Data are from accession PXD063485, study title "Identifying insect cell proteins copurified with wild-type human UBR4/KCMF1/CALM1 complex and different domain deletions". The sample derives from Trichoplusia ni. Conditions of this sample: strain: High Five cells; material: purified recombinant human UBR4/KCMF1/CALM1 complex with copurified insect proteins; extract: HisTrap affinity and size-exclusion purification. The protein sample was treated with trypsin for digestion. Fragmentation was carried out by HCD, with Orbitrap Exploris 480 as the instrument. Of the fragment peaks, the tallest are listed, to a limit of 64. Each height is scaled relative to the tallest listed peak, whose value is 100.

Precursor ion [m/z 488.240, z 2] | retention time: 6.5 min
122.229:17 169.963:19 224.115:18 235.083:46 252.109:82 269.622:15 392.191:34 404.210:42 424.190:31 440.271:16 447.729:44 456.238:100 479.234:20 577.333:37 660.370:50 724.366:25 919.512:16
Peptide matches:
1) NHM(+15.99)HRHK - fairly high
Molecular formula: C39H62N18O10S | Explained intensity: 64% | Bond coverage: 3 of 6 | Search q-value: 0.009 | Protein: Uncharacterized protein LOC113496134 (LOC113496134, A0A7E5VRY9) | Species: Trichoplusia ni | Precursor neutral mass: 974.465 Da
Peak annotations: 224.115 -> a2, 235.083 -> b2-NH3, 252.109 -> b2, 440.271 -> y3, 456.238 -> precursor-CH4SO 2+, 479.234 -> precursor-H2O 2+, 577.333 -> y4, 660.370 -> y5-CH4SO, 724.366 -> y5